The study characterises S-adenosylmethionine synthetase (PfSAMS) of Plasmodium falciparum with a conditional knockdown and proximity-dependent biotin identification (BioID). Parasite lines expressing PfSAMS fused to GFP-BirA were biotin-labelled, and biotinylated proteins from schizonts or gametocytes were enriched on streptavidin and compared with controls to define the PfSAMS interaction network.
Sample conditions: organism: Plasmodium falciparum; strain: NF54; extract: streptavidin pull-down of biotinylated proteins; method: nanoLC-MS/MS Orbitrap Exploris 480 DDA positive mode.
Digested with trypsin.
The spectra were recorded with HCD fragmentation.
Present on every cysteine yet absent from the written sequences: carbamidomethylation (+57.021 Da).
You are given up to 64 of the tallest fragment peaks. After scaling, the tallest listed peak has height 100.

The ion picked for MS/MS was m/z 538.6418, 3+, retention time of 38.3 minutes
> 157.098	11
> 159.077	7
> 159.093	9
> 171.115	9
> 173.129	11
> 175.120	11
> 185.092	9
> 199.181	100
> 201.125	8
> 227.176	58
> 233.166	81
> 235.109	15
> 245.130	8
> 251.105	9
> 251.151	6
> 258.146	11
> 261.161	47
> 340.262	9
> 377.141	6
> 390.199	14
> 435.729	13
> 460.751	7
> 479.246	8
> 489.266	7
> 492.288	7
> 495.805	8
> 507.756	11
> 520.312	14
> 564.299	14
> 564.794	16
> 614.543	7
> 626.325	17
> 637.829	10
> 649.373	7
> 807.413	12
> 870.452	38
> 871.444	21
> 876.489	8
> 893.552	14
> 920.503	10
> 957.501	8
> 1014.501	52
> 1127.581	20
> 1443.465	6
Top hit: IILFIGSPFHVNEK - 0.99
Modifications: none
Elemental formula: C78H120N18O19
Monoisotopic mass: 1612.8977 Da
Cleavages seen: 9 of 13
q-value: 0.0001
Observed mass: 1612.904 Da
Peaks accounted for: 157.098 -> internal SP-CO | 171.115 -> internal IG | 185.092 -> internal SP | 199.181 -> a2 | 227.176 -> b2 | 233.166 -> internal LF-CO | 245.130 -> internal PF | 258.146 -> y2-H2O | 261.161 -> internal LF | 340.262 -> b3 | 390.199 -> y3 | 435.729 -> y7++ | 479.246 -> y8++ | 489.266 -> y4 | 507.756 -> y9++ | 564.299 -> y10++ | 626.325 -> y5 | 637.829 -> y11++ | 870.452 -> y7 | 1014.501 -> y9 | 1127.581 -> y10